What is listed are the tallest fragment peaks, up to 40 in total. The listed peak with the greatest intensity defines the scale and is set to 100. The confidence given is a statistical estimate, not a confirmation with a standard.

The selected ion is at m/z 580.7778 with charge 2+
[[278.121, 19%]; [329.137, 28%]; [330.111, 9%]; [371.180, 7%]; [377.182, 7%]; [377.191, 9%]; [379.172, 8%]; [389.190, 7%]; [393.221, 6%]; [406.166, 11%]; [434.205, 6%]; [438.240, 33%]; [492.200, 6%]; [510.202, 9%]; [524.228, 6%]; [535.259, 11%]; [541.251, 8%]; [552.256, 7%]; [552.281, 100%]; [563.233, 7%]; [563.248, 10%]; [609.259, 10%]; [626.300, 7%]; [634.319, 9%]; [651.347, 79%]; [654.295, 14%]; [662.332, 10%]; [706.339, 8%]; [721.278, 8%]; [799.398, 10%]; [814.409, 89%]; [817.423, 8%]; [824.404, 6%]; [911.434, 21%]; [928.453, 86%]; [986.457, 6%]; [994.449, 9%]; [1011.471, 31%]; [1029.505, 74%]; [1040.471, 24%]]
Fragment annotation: y4 = 438.240, y5 +N = 552.281, y6 +V = 651.347, y7 +Y = 814.409, y8 +N = 928.453, y9 +T = 1029.505, b4 = 510.202, y5-NH3 = 535.259, y6-NH3 = 634.319, y8-NH3 = 911.434, b3-NH3 = 330.111, internal NYV = 377.182, internal VNYG = 434.205
Candidate: MTNYVNYGAK, probability 0.99
Mods: none; Molecular formula: C51H77N13O16S; Intensity explained: 65%; Protein match: DNA/RNA-binding protein Alba 1, putative (ALBA1, A0A122IX55); Residues: 21-30; Residues whose order the peaks leave open: Y7-K10

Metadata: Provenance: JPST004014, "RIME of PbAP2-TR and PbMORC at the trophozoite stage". Sample origin: Plasmodium berghei. Recorded for this sample: material: parasites from infected mouse whole blood; time: 12 h post infection (trophozoite stage); extract: anti-GFP chromatin immunoprecipitation (RIME). Proteolysis was carried out with trypsin.